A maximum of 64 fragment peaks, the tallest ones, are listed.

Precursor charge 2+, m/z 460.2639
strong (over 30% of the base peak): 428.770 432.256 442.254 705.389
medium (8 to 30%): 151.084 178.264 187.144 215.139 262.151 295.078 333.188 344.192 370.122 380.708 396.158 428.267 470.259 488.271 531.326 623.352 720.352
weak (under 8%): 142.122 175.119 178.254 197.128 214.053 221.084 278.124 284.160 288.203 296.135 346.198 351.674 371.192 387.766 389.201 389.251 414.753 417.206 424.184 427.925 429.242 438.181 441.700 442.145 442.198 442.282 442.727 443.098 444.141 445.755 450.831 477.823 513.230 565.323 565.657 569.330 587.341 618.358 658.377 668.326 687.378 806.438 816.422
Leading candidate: ITSSVVASR, near certain
Elemental formula: C38H70N12O14
Error: -0.2 ppm
Backbone bonds with an ion: 8 of 8
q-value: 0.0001
Stretches of unproven order: none
Marked peaks: 705.389 is y7, 432.256 is y4, 344.192 is y7-H2O^2, 215.139 is b2, 488.271 is b5, 333.188 is y3, 187.144 is a2, 470.259 is b5-H2O, 262.151 is y2, 531.326 is y5, 175.119 is y1, 618.358 is y6, 687.378 is y7-H2O, 806.438 is y8, 389.201 is b4, 284.160 is b3-H2O, 569.330 is b6-H2O, 197.128 is b2-H2O, 658.377 is b7, 587.341 is b6, 371.192 is b4-H2O

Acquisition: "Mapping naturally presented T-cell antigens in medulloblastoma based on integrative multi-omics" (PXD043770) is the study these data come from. The analysed material came from Homo sapiens. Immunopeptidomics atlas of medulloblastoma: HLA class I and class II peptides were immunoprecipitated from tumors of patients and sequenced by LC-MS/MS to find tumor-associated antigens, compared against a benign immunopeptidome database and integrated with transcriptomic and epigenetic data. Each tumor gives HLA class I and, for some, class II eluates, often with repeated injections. The analysis was done without digesting the sample with a protease. Run on Orbitrap Fusion Lumos, fragmented with CID.